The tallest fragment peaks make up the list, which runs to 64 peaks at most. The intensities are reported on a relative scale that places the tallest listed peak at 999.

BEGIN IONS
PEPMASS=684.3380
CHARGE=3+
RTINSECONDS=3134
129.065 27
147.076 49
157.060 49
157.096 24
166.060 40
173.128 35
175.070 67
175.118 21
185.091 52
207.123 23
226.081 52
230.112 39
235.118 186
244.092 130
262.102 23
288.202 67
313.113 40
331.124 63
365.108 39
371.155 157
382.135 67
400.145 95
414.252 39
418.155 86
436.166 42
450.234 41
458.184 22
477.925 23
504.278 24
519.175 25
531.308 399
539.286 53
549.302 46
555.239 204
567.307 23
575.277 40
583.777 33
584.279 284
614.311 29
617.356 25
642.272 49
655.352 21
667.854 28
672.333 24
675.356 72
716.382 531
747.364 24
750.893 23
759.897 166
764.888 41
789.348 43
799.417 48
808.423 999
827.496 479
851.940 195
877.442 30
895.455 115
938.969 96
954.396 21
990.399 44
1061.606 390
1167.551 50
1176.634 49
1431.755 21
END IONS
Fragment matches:
175.118	y1 +R
288.202	y2 +L
504.278	y4 +SE
617.356	y5 +L
827.496	y7 +PI
414.252	y7^2
1061.606	y9 +PH
531.308	y9^2
1176.634	y10 +D
667.854	y12^2 +SA
1431.755	y13 +P
716.382	y13^2
759.897	y14^2 +S
808.423	y15^2 +P
851.940	y16^2 +S
895.455	y17^2 +S
938.969	y18^2 +S
175.070	b2 +SS
262.102	b3 +S
436.166	b5 +SS
990.399	b11
750.893	y14-18^2
799.417	y15-18^2
157.060	b2-18
244.092	b3-18
331.124	b4-18
418.155	b5-18
147.076	a2
157.096	internal SP-28
185.091	internal SP
207.123	internal PH-28
235.118	internal PH
371.155	internal PSAD
555.239	internal PSPSAD
ID: SSSSSPSPSADPHPILSELR (high)
PTMs: none
Chemical formula: C86H139N25O33
Monoisotopic mass: 2049.9967 Da
Error: -2.2 ppm
Share of listed intensity explained: 77%
Bond coverage: 14 of 19
Stretches of unproven order: S9-A10, P12-H13, P14-I15, S17-E18

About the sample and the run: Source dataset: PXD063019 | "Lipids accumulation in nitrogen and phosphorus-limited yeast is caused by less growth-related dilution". The study's record names Yarrowia lipolytica and Rhodotorula toruloides. Recorded for this sample: strain: IFO0880; material: cells; method: label-free data-dependent acquisition, Orbitrap Fusion Lumos. Cleaved with trypsin. Fragmentation was carried out by HCD.